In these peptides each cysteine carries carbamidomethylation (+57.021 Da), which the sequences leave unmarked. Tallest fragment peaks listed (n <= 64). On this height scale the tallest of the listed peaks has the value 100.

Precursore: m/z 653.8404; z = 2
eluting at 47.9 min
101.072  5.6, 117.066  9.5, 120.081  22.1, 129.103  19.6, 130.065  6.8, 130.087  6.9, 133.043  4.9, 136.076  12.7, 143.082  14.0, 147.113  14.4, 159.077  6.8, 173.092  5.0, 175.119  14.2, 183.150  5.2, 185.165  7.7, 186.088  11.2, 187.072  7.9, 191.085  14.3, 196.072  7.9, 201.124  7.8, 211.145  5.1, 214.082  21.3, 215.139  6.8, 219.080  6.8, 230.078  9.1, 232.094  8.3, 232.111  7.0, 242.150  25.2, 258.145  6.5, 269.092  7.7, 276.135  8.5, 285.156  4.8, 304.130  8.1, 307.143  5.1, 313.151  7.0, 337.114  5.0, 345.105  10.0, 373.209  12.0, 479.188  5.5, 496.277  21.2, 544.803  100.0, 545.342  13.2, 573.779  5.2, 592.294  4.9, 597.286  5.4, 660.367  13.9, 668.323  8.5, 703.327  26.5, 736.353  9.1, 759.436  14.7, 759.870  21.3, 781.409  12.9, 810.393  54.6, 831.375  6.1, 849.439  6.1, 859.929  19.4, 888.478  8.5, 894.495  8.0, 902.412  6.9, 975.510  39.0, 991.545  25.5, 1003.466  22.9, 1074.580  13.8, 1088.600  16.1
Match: SMPPLLAGETYK, probability 0.99
Modifications: none | Calculated mass: 1305.6639 Da | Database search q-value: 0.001 | Source protein: Plexin-A4-like (LOC116299887, A0A6P8IDP2) | Measured neutral mass: 1305.666 Da
Assigned peaks: y1+ = 147.113; y5+ = 597.286; y6+ = 668.323; y7+ = 781.409; y8+ = 894.495; y9+ = 991.545; y9++ = 496.277; y10+ = 1088.600; y10++ = 544.803; b2+ = 219.080; y1-H2O+ = 129.103; y1-NH3+ = 130.087; a2+ = 191.085; LAG internal = 242.150; immonium Y = 136.076

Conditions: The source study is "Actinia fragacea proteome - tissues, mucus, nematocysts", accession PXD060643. Organism(s): Actinia fragacea. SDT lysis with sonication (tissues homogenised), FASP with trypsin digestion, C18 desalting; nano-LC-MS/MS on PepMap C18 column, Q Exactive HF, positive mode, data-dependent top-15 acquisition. Sample conditions: extract: SDT buffer protein extract, trypsin digest. Enzyme used for proteolysis: trypsin. Setup: Q Exactive HF, HCD.